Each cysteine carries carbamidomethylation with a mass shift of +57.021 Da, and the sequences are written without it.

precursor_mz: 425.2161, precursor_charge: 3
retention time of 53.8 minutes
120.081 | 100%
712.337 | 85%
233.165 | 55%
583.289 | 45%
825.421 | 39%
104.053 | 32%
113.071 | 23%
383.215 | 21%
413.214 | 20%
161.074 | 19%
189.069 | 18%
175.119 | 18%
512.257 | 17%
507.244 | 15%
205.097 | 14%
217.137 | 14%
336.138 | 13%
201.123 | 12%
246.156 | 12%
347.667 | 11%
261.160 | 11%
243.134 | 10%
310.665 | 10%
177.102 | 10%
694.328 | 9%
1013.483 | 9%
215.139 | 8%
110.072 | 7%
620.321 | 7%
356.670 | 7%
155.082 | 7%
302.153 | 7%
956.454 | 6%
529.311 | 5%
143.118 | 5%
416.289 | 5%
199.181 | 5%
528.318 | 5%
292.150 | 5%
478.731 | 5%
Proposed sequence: IFGMIEAEHAR
Certainty: 99%
Could also be: none close
Explained intensity: 86% | Cleavages seen: 9 of 10 | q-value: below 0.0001 | Protein match: Phosphoenolpyruvate carboxylase (ppc, A0ABX6EIP3) | Measured neutral mass: 1272.626 Da
Annotated peaks:
ion	m/z
imm. M	104.053
imm. H	110.072
imm. F	120.081
int. GM-CO	161.074
y1	175.119
int. FG-CO	177.102
int. GM	189.069
int. FG	205.097
int. IE-CO	215.139
a2	233.165
int. IE	243.134
y2	246.156
b2	261.160
y5^2	292.150
int. GMI	302.153
int. FGM	336.138
y6-H2O^2	347.667
y6^2	356.670
y3	383.215
y7^2	413.214
y8^2	478.731
y9^2	507.244
y4	512.257
y5	583.289
y6-H2O	694.328
y6	712.337
y7	825.421
y8	956.454
y9	1013.483

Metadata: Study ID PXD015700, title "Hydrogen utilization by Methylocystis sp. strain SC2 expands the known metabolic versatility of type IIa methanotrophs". Taxonomy: Methylocystis hydrogenophila. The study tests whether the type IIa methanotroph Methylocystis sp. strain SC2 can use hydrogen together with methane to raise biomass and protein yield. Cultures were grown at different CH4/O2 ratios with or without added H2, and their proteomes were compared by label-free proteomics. The sample: strain: SC2; material: cells. Enzyme used for proteolysis: trypsin. The instrument was Q Exactive.